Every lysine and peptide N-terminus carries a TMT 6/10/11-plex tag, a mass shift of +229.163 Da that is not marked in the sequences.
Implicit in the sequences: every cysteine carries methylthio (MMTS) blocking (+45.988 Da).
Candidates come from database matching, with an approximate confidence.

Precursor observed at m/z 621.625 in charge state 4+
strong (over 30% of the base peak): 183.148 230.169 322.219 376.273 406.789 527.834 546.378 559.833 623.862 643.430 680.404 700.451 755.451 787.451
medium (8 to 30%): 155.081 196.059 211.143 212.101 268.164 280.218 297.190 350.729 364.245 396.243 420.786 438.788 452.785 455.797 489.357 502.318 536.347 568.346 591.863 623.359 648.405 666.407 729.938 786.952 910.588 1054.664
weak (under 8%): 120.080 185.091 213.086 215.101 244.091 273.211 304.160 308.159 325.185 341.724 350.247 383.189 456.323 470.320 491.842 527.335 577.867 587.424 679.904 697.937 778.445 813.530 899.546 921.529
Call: KM(+15.99)GLVDQLVDPLGPGIK (0.99)
Modifications: oxidation on M2
Formula: C104[13C]12H198N23[15N]3O30S
Theoretical neutral mass: 2482.4802 Da
Bonds covered: 15 of 16
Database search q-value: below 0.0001
Species: Rattus norvegicus
Order not fixed by the main ion series: M2-G3
Interpreted peaks:
- GP internal, 155.08
- PL-CO internal, 183.15
- DP-CO internal, 185.09
- PL internal, 211.14
- GPG internal, 212.10
- DP internal, 213.09
- VD internal, 215.10
- tag ion, 230.17
- DQ internal, 244.09
- PLG internal, 268.16
- y4^2+, 322.22
- LGPG internal, 325.19
- y5^2+, 350.73
- y1, 376.27
- DPLG internal, 383.19
- b3^2+, 396.24
- b4^2+, 452.79
- y7^2+, 455.80
- y2, 489.36
- b5^2+, 502.32
- y3, 546.38
- b6^2+, 559.83
- b1, 587.42
- b7^2+, 623.86
- y4, 643.43
- b8^2+, 680.40
- y5, 700.45
- b9^2+, 729.94
- b10-H2O^2+, 778.45
- b10^2+, 787.45
- y6, 813.53
- y7, 910.59
- b6-CH4SO, 1054.66

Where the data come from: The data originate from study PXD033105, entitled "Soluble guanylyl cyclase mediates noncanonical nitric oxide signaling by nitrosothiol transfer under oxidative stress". The study covers Mus musculus and Rattus norvegicus. The study asks how soluble guanylyl cyclase (GC1) alpha subunit transfers nitrosothiols to other proteins (transnitrosation) under oxidative stress, including to oxidized thioredoxin 1 and RhoA. Cysteine S-nitrosation targets were identified by TMT-labelled quantitative proteomics with biotin-switch enrichment of modified peptides. The peptides come from proteins digested with trypsin. Source instrument: Q Exactive HF.